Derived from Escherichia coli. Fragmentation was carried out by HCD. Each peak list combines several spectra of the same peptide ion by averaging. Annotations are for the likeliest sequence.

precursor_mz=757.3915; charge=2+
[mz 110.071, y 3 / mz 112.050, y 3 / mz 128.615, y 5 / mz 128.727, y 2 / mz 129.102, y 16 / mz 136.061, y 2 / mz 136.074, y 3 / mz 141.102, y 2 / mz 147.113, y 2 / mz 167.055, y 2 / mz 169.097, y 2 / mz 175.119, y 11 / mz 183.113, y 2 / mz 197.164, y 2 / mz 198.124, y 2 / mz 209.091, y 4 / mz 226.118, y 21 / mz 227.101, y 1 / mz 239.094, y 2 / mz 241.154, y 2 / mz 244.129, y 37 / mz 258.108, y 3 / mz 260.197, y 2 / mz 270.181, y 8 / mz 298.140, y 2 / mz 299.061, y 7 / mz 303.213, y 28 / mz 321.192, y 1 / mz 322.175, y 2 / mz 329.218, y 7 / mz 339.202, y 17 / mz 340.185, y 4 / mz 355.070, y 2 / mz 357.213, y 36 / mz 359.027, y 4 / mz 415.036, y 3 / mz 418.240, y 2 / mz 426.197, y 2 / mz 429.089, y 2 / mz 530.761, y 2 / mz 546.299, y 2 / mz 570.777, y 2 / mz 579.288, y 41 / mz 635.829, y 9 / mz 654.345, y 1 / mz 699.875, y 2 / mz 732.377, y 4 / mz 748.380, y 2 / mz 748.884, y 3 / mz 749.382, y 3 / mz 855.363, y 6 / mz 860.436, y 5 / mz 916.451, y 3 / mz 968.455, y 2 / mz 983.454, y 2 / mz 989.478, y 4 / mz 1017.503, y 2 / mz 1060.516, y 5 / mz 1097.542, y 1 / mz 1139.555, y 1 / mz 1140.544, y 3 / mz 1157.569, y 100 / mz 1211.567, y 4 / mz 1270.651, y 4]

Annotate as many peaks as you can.
141.102 = int. PA-CO, 169.097 = int. PA, 175.119 = y1+, 226.118 = b2-H2O+, 227.101 = b2-NH3+, 244.129 = b2+, 258.108 = int. EQ, 298.140 = int. PAE, 303.213 = y2+, 329.218 = a3+, 339.202 = b3-H2O+, 340.185 = b3-NH3+, 357.213 = b3+, 418.240 = y3+, 426.197 = int. PAEQ, 530.761 = y8++, 546.299 = y4+, 570.777 = y9-NH3++, 579.288 = y9++, 635.829 = y10++, 654.345 = b6+, 699.875 = y11++, 732.377 = y5+, 748.380 = p-H2O++, 748.884 = p-NH3++, 749.382 = p-NH3++ iso1, 860.436 = y6+, 989.478 = y7+, 1060.516 = y8+, 1139.555 = y9-H2O+, 1140.544 = y9-NH3+, 1157.569 = y9+, 1211.567 = b10+, 1270.651 = y10+

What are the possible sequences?
DKIPAEQWQDKR (99%)

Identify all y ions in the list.
y1, y2, y3, y4, y5, y6, y7, y8, y9, y10 and y11.